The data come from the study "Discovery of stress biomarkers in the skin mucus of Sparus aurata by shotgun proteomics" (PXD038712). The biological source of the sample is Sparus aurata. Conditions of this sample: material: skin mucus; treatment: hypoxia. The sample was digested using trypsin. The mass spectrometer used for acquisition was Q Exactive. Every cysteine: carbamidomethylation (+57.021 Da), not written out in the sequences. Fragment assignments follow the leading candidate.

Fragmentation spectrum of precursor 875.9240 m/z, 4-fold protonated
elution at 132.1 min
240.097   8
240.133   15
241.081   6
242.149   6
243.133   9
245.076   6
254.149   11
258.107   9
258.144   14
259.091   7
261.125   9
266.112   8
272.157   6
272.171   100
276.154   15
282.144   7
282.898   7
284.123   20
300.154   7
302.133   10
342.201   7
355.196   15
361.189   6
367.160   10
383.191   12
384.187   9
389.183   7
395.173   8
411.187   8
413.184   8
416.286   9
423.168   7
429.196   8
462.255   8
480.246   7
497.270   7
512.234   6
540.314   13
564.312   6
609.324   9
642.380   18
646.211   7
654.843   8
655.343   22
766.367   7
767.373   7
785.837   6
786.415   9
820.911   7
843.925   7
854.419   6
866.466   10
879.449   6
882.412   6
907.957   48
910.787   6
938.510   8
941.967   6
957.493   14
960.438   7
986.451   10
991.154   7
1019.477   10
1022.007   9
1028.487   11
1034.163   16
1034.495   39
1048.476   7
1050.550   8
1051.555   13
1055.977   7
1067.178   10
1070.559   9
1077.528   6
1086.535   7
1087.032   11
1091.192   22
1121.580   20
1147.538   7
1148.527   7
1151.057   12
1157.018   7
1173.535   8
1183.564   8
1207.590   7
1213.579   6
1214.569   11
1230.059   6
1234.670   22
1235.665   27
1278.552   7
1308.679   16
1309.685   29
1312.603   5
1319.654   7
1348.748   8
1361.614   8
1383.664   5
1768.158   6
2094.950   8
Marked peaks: 416.286 is y4, 642.380 is y6, 786.415 is y14++, 843.925 is y15++, 879.449 is y16++, 907.957 is y17++, 957.493 is y18++, 1022.007 is y19++, 1086.535 is y20++, 1151.057 is y21++, 1207.590 is y22++, 991.154 is y27+++, 1034.163 is y28+++, 1067.178 is y29+++, 302.133 is b3, 1077.528 is y20-H2O++, 284.123 is b3-H2O, 383.191 is b4-H2O, 512.234 is b5-H2O, 785.837 is b14-NH3++, 282.144 is internal AVE-H2O, 300.154 is internal AVE, 429.196 is internal AVEE, 1034.495 is y28+++ isotope, 1087.032 is y20++ isotope
First choice: ETAVEENGEKIEEEVGADSERVESLEPEIGVK
ID confidence: 90%
Mods: none
Molecular formula: C146H238N38O61
Cleavages seen: 14 of 31
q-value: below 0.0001
Protein: Trichohyalin-like (LOC115580185, A0A671TIU8)
Location: 1579-1610
Taxon: Sparus aurata
Observed mass: 3499.667 Da
Looks chimeric with: QATTIIADNIVFLSDK [z=2] - 462.255 is y4, 609.324 is y5, 1050.550 is y9, 1121.580 is y10, 1234.670 is y11